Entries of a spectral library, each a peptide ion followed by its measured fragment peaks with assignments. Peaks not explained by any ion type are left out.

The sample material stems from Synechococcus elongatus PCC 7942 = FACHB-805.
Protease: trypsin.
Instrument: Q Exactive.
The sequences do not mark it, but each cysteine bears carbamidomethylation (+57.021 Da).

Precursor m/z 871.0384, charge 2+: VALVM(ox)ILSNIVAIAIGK
129.10 / 16 <y1-H2O>
130.09 / 6 <y1-NH3>
143.12 / 18 <a2>
147.11 / 10 <y1>
157.13 / 11 <int. AL-CO>
171.11 / 82 <b2>
185.13 / 16 <int. AL>
185.16 / 16 <int. LV-CO>
186.12 / 11 <y2-H2O>
202.08 / 6 <int. SN>
204.13 / 64 <y2>
213.16 / 11 <int. LV>
233.13 / 24 <int. M(ox)I-CO>
247.11 / 38 <int. VM(ox)>
256.17 / 10 <int. AIA>
261.13 / 15 <int. M(ox)I>
284.20 / 100 <b3>
315.17 / 13 <int. LSN>
317.22 / 27 <y3>
355.23 / 9 <int. VAIA>
355.27 / 13 <a4>
360.19 / 46 <int. LVM(ox)>
374.21 / 13 <int. M(ox)IL>
383.26 / 14 <b4>
388.25 / 56 <y4>
397.28 / 6 <int. IVAI>
398.24 / 6 <int. NIVA>
414.23 / 10 <int. SNIV>
428.25 / 10 <int. ILSN>
431.23 / 33 <int. ALVM(ox)>
466.30 / 9 <b5-CH4SO>
473.28 / 11 <int. LVM(ox)I>
501.34 / 18 <y5>
502.30 / 8 <a5>
530.30 / 16 <b5>
572.38 / 24 <y6>
579.39 / 7 <b6-CH4SO>
643.38 / 12 <b6>
671.44 / 16 <y7>
898.57 / 9 <y9>
985.60 / 27 <y10>
1070.62 / 6 <b10>
1098.69 / 26 <y11>
1211.77 / 16 <y12>
1294.81 / 11 <y13-CH4SO>
1358.80 / 7 <y13>
Assignment confidence: confident

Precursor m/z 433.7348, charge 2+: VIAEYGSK
102.06 / 8 <immonium E>
129.10 / 45 <y1-H2O>
130.09 / 13 <y1-NH3>
136.08 / 34 <immonium Y>
147.11 / 21 <y1>
157.13 / 21 <int. IA-CO>
173.09 / 9 <int. AE-CO>
185.13 / 13 <int. IA>
185.16 / 100 <a2>
201.09 / 11 <int. AE>
213.16 / 14 <b2>
216.13 / 7 <y2-H2O>
221.09 / 5 <int. YG>
234.14 / 19 <y2>
273.16 / 5 <y3-H2O>
291.17 / 31 <y3>
308.12 / 5 <int. YGS>
436.22 / 4 <y4-H2O>
454.23 / 49 <y4>
565.26 / 8 <y5-H2O>
583.27 / 6 <y5>
636.30 / 4 <y6-H2O>
654.31 / 68 <y6>
767.39 / 14 <y7>
Assignment confidence: confident

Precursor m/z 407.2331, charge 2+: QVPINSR
101.07 / 7 <a1>
112.09 / 3 <immonium R-NH3>
158.09 / 5 <y1-NH3>
175.12 / 16 <y1>
183.15 / 25 <int. PI-CO>
200.14 / 56 <a2>
202.08 / 3 <int. NS>
210.12 / 13 <b2-H2O>
211.11 / 3 <b2-NH3>
211.14 / 8 <int. PI>
228.13 / 8 <b2>
245.12 / 2 <y2-NH3>
262.15 / 4 <y2>
293.67 / 21 <y5 2+>
315.17 / 3 <int. INS>
325.19 / 6 <b3>
359.17 / 8 <y3-NH3>
376.19 / 24 <y3>
472.25 / 2 <y4-NH3>
489.28 / 18 <y4>
568.32 / 3 <y5-H2O>
569.30 / 7 <y5-NH3>
586.33 / 100 <y5>
Assignment confidence: confident

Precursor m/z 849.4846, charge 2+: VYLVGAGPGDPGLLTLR
136.08 / 24 <immonium Y>
155.08 / 5 <int. GP>
175.12 / 7 <y1>
185.16 / 4 <int. LV-CO>
213.16 / 2 <int. LV>
226.12 / 10 <int. AGP>
228.13 / 5 <int. VGA>
235.14 / 29 <a2>
249.16 / 5 <int. YL-CO>
263.14 / 57 <b2>
270.11 / 4 <int. PGD>
277.15 / 6 <int. YL>
327.13 / 5 <int. GPGD>
376.22 / 19 <b3>
519.80 / 2 <y10 2+>
769.49 / 100 <y7>
1038.59 / 13 <y10>
1095.61 / 15 <y11>
1223.67 / 20 <y13>
1322.73 / 5 <y14>
Assignment confidence: confident

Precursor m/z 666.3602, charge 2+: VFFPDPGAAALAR
120.08 / 75 <immonium F>
155.08 / 4 <int. PG>
158.09 / 3 <y1-NH3>
175.12 / 10 <y1>
185.09 / 13 <int. PD-CO>
185.13 / 2 <int. AL>
213.09 / 19 <int. PD>
217.13 / 5 <int. FP-CO>
219.15 / 53 <a2>
226.12 / 6 <int. PGA>
245.13 / 2 <int. FP>
246.16 / 2 <y2>
247.14 / 38 <b2>
297.16 / 4 <int. PGAA>
360.15 / 7 <int. FPD>
363.72 / 29 <y8 2+>
368.19 / 3 <int. PGAAA>
430.28 / 5 <y4>
469.76 / 3 <y10 2+>
481.28 / 2 <int. PGAAAL>
501.31 / 7 <y5>
543.29 / 3 <y11 2+>
572.35 / 4 <y6>
629.37 / 10 <y7>
709.40 / 3 <y8-NH3>
726.43 / 100 <y8>
841.45 / 7 <y9>
938.50 / 21 <y10>
1085.57 / 3 <y11>
Assignment confidence: confident